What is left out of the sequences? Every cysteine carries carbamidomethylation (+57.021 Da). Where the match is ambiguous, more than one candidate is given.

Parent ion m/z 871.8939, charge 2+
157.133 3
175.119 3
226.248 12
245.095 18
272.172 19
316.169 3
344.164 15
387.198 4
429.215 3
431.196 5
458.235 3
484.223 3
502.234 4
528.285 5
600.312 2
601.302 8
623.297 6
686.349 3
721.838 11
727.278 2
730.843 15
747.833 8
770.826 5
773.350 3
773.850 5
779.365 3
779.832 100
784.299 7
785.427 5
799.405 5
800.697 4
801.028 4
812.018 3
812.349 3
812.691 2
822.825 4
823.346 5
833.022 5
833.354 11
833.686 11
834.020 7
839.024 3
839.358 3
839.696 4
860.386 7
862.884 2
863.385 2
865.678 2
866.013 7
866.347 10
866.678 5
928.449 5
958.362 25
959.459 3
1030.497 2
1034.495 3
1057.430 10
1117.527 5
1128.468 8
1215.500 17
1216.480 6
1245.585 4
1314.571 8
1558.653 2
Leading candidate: ALPM(ox)VSAVSSGGGSSS(ph)PR
Confidence in the match: 80%
Alternative assignments: ALPM(ox)VSAVSSGGGS(ph)SSPR, probability 10%; ALPM(ox)VSAVSSGGGSS(ph)SPR, probability 10%
Measured neutral mass: 1741.773 Da
Interpreted peaks for the first candidate:
* 175.12 = y1
* 272.17 = y2
* 727.28 = y7
* 784.30 = y8
* 958.36 = y10
* 1057.43 = y11
* 1128.47 = y12
* 1215.50 = y13
* 1314.57 = y14
* 1558.65 = y16
* 779.83 = y16²⁺
* 429.22 = b4
* 528.29 = b5
* 686.35 = b7
* 785.43 = b8
* 773.35 = y9-H3PO4
* 860.39 = y10-H3PO4
* 959.46 = y11-H3PO4
* 1030.50 = y12-H3PO4
* 1117.53 = y13-H3PO4
* 730.84 = y16-H3PO4²⁺
* 747.83 = y16-CH4SO²⁺
* 770.83 = y16-H2O²⁺
* 157.13 = a2
* 862.88 = prec-H2O²⁺
* 863.39 = prec-NH3²⁺
* 245.10 = PM(ox) internal
* 344.16 = PM(ox)V internal
* 431.20 = PM(ox)VS internal
* 502.23 = PM(ox)VSA internal
* 601.30 = PM(ox)VSAV internal

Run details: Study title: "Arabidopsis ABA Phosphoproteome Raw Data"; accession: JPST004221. The sample originates from Arabidopsis thaliana. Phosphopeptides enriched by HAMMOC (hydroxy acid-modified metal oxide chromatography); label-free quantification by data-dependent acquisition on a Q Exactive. Experimental condition: strain: Col-0; genotype: wild type; material: root; treatment: abscisic acid (ABA); dose: 50 µM; time: 0 min; extract: phosphopeptide enrichment (HAMMOC). Proteins were subjected to digestion with trypsin. Mass spectrometer: Q Exactive. Fragmentation method: HCD.